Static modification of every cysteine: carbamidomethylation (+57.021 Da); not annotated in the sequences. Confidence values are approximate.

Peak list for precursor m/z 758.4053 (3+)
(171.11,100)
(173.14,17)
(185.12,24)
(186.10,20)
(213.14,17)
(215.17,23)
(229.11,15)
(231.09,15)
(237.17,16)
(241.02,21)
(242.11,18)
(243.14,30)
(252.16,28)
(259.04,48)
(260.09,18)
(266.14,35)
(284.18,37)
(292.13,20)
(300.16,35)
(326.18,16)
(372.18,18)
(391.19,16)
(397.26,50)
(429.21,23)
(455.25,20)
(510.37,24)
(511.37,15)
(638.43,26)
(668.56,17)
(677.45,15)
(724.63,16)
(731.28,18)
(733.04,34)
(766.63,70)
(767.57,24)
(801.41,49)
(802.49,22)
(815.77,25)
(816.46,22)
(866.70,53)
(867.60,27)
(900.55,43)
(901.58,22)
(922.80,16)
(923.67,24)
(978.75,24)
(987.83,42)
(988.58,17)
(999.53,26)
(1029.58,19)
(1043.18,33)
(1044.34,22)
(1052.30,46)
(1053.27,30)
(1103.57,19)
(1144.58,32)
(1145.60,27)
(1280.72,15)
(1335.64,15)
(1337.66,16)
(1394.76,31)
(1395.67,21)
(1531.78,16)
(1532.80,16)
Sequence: GLEEITVHNK[Label:13C(6)15N(2)]DEVYQILEK[Label:13C(6)15N(2)]
Conf.: very high, 99%
Other possibilities: none
Monoisotopic mass: 2272.1922 Da
Bond coverage: 16 of 18
Measured neutral mass: 2272.194 Da
Order taken from the database: G1-L2, E18-K19
Explained peaks:
(171.11,100) b2
(173.14,17) n/a
(185.12,24) n/a
(186.10,20) n/a
(213.14,17) n/a
(215.17,23) n/a
(229.11,15) n/a
(231.09,15) n/a
(237.17,16) n/a
(241.02,21) n/a
(242.11,18) n/a
(243.14,30) n/a
(252.16,28) n/a
(259.04,48) n/a
(260.09,18) n/a
(266.14,35) y2-H2O
(284.18,37) y2
(292.13,20) n/a
(300.16,35) b3
(326.18,16) n/a
(372.18,18) n/a
(391.19,16) n/a
(397.26,50) y3
(429.21,23) b4
(455.25,20) n/a
(510.37,24) y4
(511.37,15) n/a
(638.43,26) y5
(668.56,17) n/a
(677.45,15) n/a
(724.63,16) n/a
(731.28,18) n/a
(733.04,34) n/a
(766.63,70) y12^2
(767.57,24) n/a
(801.41,49) y6
(802.49,22) y6 M+1
(815.77,25) y13^2
(816.46,22) n/a
(866.70,53) y14^2
(867.60,27) n/a
(900.55,43) y7
(901.58,22) y7 M+1
(922.80,16) n/a
(923.67,24) n/a
(978.75,24) y16-H2O^2
(987.83,42) y16^2
(988.58,17) n/a
(999.53,26) n/a
(1029.58,19) y8
(1043.18,33) y17-H2O^2
(1044.34,22) n/a
(1052.30,46) y17^2
(1053.27,30) n/a
(1103.57,19) n/a
(1144.58,32) y9
(1145.60,27) y9 M+1
(1280.72,15) y10
(1335.64,15) n/a
(1337.66,16) n/a
(1394.76,31) y11
(1395.67,21) y11 M+1
(1531.78,16) y12
(1532.80,16) y12 M+1

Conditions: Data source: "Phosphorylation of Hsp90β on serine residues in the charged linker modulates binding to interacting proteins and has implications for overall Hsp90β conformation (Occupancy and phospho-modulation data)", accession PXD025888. Sample source (organism): Homo sapiens. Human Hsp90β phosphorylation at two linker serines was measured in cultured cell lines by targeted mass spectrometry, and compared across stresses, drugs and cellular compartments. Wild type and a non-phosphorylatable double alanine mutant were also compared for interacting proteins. Spectra were acquired on Orbitrap Fusion. Fragments were measured at unit resolution, so match them within 0.5 m/z.